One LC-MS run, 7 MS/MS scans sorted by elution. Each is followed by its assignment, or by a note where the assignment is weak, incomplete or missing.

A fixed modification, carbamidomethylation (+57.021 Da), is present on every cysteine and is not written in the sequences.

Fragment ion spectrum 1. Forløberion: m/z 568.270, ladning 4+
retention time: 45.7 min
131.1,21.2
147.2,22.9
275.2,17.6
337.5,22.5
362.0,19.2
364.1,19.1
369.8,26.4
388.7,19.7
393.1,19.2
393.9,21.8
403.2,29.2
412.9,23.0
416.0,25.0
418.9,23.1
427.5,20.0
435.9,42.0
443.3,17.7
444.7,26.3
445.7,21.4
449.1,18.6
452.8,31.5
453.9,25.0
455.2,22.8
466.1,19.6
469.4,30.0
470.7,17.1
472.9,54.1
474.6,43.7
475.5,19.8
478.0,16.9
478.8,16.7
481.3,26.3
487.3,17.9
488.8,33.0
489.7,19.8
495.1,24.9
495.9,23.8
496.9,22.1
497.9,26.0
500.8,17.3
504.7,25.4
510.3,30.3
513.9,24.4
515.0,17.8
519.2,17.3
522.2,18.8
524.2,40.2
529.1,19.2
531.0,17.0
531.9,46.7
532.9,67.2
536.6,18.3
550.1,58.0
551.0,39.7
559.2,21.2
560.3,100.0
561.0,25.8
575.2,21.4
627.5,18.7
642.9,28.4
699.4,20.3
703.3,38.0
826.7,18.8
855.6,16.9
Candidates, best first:
* RSNSDLQAQTASQSQS(ph)PEKK (0.70)
* RSNSDLQAQTASQS(ph)QSPEKK (0.10)
Peak identities, assuming the first:
y1 147.2
y2 275.2
b6++ 337.5
y9++ 550.1
b5 560.3

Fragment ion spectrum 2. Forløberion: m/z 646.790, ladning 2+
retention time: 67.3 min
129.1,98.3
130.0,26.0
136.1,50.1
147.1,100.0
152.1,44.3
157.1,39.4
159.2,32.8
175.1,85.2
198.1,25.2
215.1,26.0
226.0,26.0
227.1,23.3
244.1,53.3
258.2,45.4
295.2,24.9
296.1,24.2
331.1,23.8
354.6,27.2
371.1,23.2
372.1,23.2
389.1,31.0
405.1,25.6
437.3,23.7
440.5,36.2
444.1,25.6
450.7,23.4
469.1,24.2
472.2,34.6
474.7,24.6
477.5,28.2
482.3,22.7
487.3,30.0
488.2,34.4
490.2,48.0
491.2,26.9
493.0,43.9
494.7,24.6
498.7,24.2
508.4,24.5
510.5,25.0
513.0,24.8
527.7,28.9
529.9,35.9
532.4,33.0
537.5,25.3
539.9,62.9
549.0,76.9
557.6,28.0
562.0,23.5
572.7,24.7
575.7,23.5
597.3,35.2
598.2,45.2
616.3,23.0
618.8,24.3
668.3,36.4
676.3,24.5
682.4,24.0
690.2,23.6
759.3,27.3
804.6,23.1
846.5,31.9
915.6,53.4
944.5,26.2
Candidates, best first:
* SSSSSS(ph)SITLEK (0.70)
* SSSSSSS(ph)ITLEK (0.25)
Organism: Saccharomyces cerevisiae
Peak identities, assuming the first:
y1-H2O 129.1
y1 or a2 147.1
b2-H2O 157.1
b2 175.1
b3-H2O 244.1
b4-H2O 331.1
y3-H2O 371.1
y3 389.1
y4 490.2
precursor-H3PO4++ 598.2
b7 690.2
y7-H3PO4 759.3
y8-H3PO4 846.5
y8 944.5

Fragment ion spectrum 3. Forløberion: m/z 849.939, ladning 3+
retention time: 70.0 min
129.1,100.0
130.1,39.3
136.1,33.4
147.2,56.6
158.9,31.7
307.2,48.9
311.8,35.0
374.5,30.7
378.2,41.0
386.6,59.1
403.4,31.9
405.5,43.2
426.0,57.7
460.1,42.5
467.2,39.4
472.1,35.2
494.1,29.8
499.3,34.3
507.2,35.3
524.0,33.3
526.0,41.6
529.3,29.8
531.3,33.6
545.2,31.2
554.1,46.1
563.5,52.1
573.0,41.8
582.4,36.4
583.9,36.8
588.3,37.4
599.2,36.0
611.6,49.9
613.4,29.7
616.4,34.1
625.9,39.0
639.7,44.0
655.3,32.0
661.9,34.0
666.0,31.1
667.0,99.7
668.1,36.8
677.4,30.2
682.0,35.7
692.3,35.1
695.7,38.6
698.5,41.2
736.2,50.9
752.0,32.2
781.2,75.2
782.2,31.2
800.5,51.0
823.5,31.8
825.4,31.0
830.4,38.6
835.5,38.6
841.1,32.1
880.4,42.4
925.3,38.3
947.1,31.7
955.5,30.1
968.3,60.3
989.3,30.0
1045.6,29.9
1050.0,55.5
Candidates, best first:
* ENNNGSDDES(ph)DDES(ph)VNCEACK (0.40)
* ENNNGS(ph)DDES(ph)DDESVNCEACK (0.30)
* ENNNGS(ph)DDESDDES(ph)VNCEACK (0.30)
Organism: Saccharomyces cerevisiae
Peak identities, assuming the first:
y1-H2O 129.1
y1 147.2
y2 307.2
y3 378.2
b4 472.1
y4 507.2
b5 529.3
y6 781.2
y6 isotope 782.2
y7 880.4

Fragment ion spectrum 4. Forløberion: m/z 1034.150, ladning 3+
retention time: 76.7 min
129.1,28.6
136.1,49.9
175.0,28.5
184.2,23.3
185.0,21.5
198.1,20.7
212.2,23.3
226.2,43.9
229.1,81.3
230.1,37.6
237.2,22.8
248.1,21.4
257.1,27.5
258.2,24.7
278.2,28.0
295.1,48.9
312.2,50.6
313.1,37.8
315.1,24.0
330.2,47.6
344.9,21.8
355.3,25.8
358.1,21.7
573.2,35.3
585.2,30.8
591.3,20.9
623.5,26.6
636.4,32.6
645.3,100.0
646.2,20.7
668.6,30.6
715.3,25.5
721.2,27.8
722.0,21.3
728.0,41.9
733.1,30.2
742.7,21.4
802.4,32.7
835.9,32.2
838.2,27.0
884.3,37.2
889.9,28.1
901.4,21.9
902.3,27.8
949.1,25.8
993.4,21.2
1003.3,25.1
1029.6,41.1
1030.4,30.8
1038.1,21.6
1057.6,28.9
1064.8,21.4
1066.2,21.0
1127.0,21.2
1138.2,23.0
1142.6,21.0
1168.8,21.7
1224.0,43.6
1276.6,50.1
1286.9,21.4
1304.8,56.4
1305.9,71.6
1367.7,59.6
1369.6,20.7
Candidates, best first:
* NNTYGSGNNQNTFHPSPQLQQQPQNMR (0.90)
Organism: Saccharomyces cerevisiae
Order not shown by the fragments: S6-P15, P17-Q18, P23-M26
Peak identities:
immonium Y 136.1
y1 175.0
b2-NH3 212.2
b2 229.1
b3-H2O 312.2
b3 330.2
y5 645.3
y5 isotope 646.2
y12++ 728.0
y7 901.4
y8 1029.6
y8 isotope 1030.4
y19-H2O++ 1138.2
y9 1142.6
y22++ 1276.6
y23++ 1304.8
y11 1367.7

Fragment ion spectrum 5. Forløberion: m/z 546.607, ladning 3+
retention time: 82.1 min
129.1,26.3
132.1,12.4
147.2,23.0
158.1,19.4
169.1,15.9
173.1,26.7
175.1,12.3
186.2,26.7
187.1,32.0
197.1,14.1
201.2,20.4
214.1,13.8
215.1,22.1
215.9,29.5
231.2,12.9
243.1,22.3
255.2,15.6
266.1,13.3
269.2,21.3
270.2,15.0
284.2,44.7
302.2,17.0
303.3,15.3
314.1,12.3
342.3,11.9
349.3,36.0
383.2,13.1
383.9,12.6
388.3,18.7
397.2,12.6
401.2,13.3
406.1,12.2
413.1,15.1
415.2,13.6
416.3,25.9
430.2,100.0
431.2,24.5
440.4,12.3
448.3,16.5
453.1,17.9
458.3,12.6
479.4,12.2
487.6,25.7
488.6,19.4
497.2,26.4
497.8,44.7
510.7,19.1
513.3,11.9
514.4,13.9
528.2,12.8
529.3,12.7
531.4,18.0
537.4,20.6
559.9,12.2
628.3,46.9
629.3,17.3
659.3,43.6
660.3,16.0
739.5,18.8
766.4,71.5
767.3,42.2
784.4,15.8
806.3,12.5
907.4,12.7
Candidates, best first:
* LSTIVNQSS(ph)PTPASR (0.95)
Organism: Saccharomyces cerevisiae
Order not shown by the fragments: L1-S2, V5-P10, P12-S14
Peak identities:
a2 173.1
y1 175.1
b2 201.2
b3-H2O 284.2
b3 302.2
y7-H3PO4++ 349.3
b4-H2O 397.2
b4 415.2
y4 430.2
y4 isotope 431.2
y5 531.4
y6 or b6 628.3

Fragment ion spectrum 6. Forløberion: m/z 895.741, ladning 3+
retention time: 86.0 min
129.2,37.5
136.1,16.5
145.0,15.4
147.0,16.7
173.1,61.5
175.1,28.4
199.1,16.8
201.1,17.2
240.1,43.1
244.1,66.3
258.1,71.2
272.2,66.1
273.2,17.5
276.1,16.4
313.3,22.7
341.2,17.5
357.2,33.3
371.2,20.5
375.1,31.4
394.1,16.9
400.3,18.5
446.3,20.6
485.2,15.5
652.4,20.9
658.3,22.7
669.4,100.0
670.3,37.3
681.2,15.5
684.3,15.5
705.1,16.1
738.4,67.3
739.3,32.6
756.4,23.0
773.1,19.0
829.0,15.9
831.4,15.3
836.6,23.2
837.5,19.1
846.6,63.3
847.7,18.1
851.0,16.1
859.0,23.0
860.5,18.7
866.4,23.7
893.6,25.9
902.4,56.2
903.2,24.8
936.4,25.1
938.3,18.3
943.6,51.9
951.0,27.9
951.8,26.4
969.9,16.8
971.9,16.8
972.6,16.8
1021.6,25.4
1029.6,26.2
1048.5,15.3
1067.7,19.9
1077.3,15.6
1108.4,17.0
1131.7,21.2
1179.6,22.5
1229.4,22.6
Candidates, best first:
* SSTVTAGT(ph)PSSSSSIQYKS(ph)PSNVPR (0.60)
* SSTVTAGTPS(ph)SSSSIQYKS(ph)PSNVPR (0.05)
* SSTVT(ph)AGTPSSSSSIQYKS(ph)PSNVPR (0.05)
Peak identities, assuming the first:
immonium Y 136.1
a2 147.0
y1 or b2 175.1
b3-H2O 258.1
y2 272.2
b3 276.1
b4-H2O 357.2
y3 371.2
b4 375.1
y4 485.2
y6-NH3 652.4
y6 669.4
y6 isotope 670.3
y7-H3PO4 738.4
y7-H3PO4 isotope 739.3
y15++ 859.0
y16++ 902.4
y17++ 951.0
y9-H3PO4 1029.6
b20-H2O++ 1048.5

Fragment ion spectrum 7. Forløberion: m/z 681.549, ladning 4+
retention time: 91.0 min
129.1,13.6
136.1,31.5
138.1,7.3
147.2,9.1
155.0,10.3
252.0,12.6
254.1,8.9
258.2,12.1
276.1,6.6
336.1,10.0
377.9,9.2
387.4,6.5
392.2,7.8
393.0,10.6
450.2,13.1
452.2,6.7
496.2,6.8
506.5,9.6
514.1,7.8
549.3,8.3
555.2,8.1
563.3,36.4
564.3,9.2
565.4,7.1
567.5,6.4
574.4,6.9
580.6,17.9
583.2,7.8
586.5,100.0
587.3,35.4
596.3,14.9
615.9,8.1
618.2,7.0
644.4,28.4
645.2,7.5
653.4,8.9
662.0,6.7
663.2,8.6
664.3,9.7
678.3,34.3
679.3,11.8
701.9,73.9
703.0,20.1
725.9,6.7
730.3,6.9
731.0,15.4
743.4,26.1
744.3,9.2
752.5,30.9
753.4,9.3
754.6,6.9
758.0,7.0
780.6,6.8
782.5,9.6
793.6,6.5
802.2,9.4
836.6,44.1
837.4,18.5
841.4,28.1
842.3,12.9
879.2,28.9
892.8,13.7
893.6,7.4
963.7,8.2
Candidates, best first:
* NELRRDDLCDDTVS(ph)IYDGTEEK (0.65)
* NELRRDDLCDDT(ph)VSIYDGTEEK (0.35)
Organism: Saccharomyces cerevisiae
Peak identities, assuming the first:
y1-H2O 129.1
immonium Y 136.1
y1 147.2
y2-H2O 258.2
y2 276.1
b6++ 393.0
b7++ 450.2
y5 563.3
y5 isotope 564.3
b9++ 586.5
b10++ 644.4
y6 678.3
y6 isotope 679.3
b11++ 701.9
b12-H2O++ 743.4
b12++ 752.5
b13++ 802.2
b14-H3PO4++ 836.6
y7 841.4
y7 isotope 842.3

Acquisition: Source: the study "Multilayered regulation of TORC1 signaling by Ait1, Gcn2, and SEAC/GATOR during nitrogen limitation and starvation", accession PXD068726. The specimen is from Saccharomyces cerevisiae. Digestion enzyme: trypsin. MS instrument: Orbitrap Fusion Lumos. MS2 resolution: low (0.5 m/z tolerance).